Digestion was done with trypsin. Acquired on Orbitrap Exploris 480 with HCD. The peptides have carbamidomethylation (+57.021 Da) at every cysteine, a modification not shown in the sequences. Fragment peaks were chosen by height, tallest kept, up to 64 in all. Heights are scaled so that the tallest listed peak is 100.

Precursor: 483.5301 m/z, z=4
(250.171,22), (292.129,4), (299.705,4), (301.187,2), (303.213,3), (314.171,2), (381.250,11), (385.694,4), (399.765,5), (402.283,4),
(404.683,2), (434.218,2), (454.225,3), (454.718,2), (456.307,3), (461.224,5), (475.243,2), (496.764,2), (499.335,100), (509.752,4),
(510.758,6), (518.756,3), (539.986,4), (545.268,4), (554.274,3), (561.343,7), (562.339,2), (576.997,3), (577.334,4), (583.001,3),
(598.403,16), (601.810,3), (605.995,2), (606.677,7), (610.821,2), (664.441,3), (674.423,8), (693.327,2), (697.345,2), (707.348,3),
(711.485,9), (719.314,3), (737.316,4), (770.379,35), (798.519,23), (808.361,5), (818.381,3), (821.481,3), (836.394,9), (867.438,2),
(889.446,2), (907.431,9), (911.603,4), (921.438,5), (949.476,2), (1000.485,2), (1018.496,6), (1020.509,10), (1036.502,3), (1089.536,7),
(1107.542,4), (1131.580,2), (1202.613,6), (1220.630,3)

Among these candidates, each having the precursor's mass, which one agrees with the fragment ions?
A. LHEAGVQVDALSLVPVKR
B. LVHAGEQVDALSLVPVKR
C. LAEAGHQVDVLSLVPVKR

The answer is C. The number of matched b and y ions is 18 for A, 18 for B and 22 for C.

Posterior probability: 99%
What each peak is:
250.171  y4(2+)
299.705  y5(2+)
303.213  y2
314.171  b3
399.765  y7(2+)
402.283  y3
456.307  y8(2+)
461.224  b9(2+)
499.335  y4
510.758  b10(2+)
539.986  y15(3+)
583.001  y16(3+)
598.403  y5
601.810  b12-18(2+)
606.677  y17(3+)
610.821  b12(2+)
707.348  b7
711.485  y6
798.519  y7
911.603  y8
921.438  b9
1020.509  b10
1202.613  b12-18
1220.630  b12